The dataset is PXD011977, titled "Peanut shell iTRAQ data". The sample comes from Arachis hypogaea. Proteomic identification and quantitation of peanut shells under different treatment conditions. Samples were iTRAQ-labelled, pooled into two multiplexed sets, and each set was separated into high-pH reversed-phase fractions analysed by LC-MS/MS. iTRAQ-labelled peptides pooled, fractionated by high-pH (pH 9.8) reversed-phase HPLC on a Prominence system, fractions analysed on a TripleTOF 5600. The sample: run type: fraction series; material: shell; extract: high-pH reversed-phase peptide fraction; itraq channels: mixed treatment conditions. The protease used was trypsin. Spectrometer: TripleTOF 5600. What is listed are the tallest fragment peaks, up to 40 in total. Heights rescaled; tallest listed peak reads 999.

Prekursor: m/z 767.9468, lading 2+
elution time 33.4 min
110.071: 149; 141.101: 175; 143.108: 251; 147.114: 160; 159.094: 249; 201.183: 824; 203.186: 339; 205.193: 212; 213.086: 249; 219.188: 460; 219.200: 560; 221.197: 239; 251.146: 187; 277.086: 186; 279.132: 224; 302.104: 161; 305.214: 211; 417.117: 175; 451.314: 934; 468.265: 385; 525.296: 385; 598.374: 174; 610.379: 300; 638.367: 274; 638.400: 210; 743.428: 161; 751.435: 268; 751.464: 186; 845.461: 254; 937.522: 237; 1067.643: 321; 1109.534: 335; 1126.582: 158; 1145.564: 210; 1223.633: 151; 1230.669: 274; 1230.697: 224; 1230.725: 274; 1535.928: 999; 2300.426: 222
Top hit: [iTRAQ8plex]-YGLIGEFK[iTRAQ8plex]
Assignment confidence: high, 99%
Modifications: an iTRAQ 8-plex tag on the N-terminus and an iTRAQ 8-plex tag on K8; Formula: C59[13C]14H115N15[15N]2O18; Error: -14.7 ppm; Matched intensity: 22%; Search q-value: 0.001; Precursor neutral mass: 1533.879 Da; Order not fixed by the main ion series: G5-E6
Peak identities: 451.314 is y1, 1067.643 is y7, 525.296 is b2, 751.464 is b4, 937.522 is b6, 610.379 is a3, 305.214 is whole tag